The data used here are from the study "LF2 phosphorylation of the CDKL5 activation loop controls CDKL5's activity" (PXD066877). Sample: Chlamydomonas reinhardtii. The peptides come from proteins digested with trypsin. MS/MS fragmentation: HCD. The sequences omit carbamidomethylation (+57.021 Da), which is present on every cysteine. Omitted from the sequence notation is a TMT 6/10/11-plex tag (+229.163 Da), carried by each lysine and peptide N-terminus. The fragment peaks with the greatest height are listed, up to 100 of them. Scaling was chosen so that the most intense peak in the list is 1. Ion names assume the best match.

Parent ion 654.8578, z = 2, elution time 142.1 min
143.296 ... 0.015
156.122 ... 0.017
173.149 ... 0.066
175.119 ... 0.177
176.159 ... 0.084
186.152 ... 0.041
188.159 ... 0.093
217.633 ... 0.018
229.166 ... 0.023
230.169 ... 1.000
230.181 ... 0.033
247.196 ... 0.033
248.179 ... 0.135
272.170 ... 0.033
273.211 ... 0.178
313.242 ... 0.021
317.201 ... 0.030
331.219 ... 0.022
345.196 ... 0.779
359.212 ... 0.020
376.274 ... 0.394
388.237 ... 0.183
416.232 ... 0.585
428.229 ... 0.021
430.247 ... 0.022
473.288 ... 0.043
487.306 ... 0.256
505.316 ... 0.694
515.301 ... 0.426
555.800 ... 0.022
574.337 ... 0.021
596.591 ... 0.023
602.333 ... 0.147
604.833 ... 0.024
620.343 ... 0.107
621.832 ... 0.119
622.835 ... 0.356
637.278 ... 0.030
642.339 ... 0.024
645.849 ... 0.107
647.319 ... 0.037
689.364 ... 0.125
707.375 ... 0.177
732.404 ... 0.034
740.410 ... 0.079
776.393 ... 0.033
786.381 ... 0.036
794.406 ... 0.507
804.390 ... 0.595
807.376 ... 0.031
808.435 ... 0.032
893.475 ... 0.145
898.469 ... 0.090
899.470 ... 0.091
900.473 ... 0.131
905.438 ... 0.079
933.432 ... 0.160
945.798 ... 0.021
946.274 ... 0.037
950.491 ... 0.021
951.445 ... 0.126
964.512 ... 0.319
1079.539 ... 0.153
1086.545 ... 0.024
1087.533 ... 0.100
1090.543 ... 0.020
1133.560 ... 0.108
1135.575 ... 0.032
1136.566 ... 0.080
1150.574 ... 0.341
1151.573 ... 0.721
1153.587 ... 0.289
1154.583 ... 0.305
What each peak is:
  376.274 y1 +K
  505.316 y2 +E
  620.343 y3 +D
  707.375 y4 +S
  794.406 y5 +S
  893.475 y6 +V
  964.512 y7 +A
  345.196 b1 +D
  416.232 b2 +A
  515.301 b3 +V
  602.333 b4 +S
  689.364 b5 +S
  804.390 b6 +D
  933.432 b7 +E
  776.393 y5-H2O
  786.381 b6-H2O
  317.201 a1
  388.237 a2
  487.306 a3
  574.337 a4
  905.438 a7
  645.849 precursor-H2O²⁺
  230.169 tag ion
Sequences that fit:
* DAVSSDEK (confidence 0.99)
Modified residues: only the fixed ones | Calculated mass: 1307.6975 Da | Precursor error: +2.7 ppm | Share of listed intensity explained: 60% | Protein: Thioredoxin domain-containing protein (CHLRE_02g093750v5, A0A2K3E1G0) | Protein positions: 166-173 | Organism: Chlamydomonas reinhardtii | Order not shown by the fragments: none